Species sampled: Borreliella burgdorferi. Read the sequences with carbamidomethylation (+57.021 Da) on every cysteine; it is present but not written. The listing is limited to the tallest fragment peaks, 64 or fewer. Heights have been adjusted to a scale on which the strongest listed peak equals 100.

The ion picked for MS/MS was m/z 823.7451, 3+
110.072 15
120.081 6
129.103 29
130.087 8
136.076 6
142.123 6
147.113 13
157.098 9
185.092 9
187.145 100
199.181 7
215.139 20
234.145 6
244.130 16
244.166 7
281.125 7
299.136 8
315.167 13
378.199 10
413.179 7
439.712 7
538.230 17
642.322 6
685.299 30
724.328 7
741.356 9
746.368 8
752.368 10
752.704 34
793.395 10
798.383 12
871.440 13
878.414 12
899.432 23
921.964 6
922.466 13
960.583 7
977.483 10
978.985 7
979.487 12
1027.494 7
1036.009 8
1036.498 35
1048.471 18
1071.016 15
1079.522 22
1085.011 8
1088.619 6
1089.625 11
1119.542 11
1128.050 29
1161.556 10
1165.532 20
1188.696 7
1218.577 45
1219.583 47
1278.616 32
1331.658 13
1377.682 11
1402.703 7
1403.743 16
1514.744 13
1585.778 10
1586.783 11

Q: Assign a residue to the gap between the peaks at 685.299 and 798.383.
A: The spacing comes out at 113.084. That corresponds to leucine or isoleucine (L/I), residue mass 113.084.

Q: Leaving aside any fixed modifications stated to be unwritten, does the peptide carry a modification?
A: None to report.

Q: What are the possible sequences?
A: TIPSNNTGVAHVLEHTIFCGSSK
Certainty: secure

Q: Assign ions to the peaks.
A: 147.11 = y1, 234.15 = y2, 378.20 = y4, 538.23 = y5, 685.30 = y6, 798.38 = y7, 899.43 = y8, 1036.50 = y9, 1165.53 = y10, 1278.62 = y11, 1377.68 = y12, 1514.74 = y13, 1585.78 = y14, 793.40 = y14++, 871.44 = y16++, 921.96 = y17++, 978.99 = y18++, 1036.01 = y19++, 1079.52 = y20++, 1128.05 = y21++, 752.37 = y21+++, 215.14 = b2, 129.10 = y1-H2O, 130.09 = y1-NH3, 1027.49 = y19-NH3++, 1071.02 = y20-NH3++, 1119.54 = y21-NH3++, 187.15 = a2, 157.10 = int(GV), 185.09 = int(PS), 281.13 = int(PSN-H2O), 299.14 = int(PSN), 413.18 = int(PSNN), 110.07 = Imm-H, 120.08 = Imm-F, 922.47 = y17++ 13C, 979.49 = y18++ 13C, 1586.78 = y14 13C